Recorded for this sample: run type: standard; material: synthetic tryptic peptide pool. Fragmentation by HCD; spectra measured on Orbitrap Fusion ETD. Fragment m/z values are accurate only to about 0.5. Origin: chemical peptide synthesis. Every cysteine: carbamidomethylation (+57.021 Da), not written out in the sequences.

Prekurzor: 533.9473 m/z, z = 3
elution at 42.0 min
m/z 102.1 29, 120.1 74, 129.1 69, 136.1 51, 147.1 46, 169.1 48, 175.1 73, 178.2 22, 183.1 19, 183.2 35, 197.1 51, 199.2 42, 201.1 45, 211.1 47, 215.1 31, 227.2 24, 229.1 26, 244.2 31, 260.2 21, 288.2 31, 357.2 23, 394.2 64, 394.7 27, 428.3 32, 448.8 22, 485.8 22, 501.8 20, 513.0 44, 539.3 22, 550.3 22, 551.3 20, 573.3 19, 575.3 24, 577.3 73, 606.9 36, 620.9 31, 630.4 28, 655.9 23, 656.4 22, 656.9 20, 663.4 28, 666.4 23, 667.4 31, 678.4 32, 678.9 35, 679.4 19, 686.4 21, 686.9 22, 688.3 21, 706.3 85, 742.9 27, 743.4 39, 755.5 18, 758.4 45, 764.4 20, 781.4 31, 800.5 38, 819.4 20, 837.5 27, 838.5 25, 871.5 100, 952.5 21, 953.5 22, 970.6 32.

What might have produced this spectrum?
ATAGGGSGADPGSRGLLR
Assignment confidence: good

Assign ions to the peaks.
  175.1 y1
  244.2 b3
  288.2 y2
  485.8 y9++
  630.4 b9
  678.9 y15++
  758.4 y7
  837.5 y8-H2O
  970.6 y9